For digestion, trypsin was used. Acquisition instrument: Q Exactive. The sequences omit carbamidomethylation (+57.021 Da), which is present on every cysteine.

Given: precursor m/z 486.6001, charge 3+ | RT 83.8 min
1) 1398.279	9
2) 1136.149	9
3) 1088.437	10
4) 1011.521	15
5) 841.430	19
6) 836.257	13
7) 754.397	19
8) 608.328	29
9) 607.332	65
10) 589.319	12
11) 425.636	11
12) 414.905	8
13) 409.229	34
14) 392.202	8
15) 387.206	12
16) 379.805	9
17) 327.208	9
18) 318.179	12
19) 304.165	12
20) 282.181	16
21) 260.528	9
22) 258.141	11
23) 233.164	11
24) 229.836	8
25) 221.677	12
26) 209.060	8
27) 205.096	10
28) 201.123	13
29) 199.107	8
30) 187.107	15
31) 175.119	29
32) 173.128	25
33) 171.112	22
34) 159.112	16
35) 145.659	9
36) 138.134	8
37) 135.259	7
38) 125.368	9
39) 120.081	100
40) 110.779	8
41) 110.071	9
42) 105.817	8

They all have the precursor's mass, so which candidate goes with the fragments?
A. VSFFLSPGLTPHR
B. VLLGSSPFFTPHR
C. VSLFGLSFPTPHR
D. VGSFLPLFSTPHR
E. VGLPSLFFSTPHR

C, sequence VSLFGLSFPTPHR.

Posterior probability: 0.99
Interpreted peaks: 120.081 [Imm-F] | 607.332 [y5] | 409.229 [y3] | 175.119 [y1] | 173.128 [SL-CO internal] | 171.112 [GL internal] | 841.430 [y7] | 754.397 [y6] | 282.181 [b3-H2O] | 159.112 [a2] | 1011.521 [y9] | 187.107 [b2] | 201.123 [SL internal] | 318.179 [LFG internal] | 589.319 [y5-H2O] | 304.165 [y5^2] | 205.096 [FG internal] | 110.071 [Imm-H] | 392.202 [y3-NH3] | 199.107 [PT internal]